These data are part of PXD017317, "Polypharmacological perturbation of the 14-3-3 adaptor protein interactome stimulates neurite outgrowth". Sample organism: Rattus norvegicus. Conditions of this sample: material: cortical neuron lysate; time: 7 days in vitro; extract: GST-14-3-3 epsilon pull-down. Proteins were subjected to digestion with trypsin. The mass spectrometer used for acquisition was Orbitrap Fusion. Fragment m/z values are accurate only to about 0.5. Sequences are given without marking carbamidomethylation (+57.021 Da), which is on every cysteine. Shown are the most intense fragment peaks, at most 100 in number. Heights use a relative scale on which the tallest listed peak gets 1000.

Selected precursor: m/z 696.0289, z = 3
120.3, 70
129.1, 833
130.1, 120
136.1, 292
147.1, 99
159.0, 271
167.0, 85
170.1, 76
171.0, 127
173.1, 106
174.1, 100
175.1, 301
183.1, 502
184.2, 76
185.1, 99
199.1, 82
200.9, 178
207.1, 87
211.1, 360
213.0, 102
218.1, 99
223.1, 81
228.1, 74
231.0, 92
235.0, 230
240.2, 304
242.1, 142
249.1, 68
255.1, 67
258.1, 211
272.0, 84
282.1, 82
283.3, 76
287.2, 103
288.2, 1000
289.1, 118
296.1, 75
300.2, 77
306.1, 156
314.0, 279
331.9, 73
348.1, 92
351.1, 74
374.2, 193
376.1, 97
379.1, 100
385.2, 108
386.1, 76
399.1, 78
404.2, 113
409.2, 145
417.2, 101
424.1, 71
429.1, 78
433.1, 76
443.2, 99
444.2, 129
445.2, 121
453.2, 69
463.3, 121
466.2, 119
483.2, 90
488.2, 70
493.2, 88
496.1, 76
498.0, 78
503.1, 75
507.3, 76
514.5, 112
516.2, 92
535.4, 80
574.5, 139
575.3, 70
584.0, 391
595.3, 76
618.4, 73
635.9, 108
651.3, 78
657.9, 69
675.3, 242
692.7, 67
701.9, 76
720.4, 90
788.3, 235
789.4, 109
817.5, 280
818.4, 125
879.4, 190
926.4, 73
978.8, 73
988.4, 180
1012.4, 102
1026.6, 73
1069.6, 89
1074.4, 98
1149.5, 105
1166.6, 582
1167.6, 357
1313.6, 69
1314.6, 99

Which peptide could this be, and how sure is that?
1) KEPLYAAFPGSHLTNGDLR | confident

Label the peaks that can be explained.
136.1 -> immonium Y, 175.1 -> y1, 240.2 -> b2-H2O, 258.1 -> b2, 288.2 -> y2, 385.2 -> y3-H2O, 443.2 -> y4-NH3, 463.3 -> y8++, 507.3 -> y9++, 535.4 -> y10++, 584.0 -> y11++, 675.3 -> y6, 692.7 -> y13++, 788.3 -> y7, 789.4 -> y7 iso1, 1012.4 -> y9, 1069.6 -> y10, 1074.4 -> b10, 1149.5 -> y11-NH3, 1166.6 -> y11, 1167.6 -> y11 iso1, 1313.6 -> y12

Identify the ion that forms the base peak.
m/z 288.2: y2, the last 2 residues (LR), charge 1+.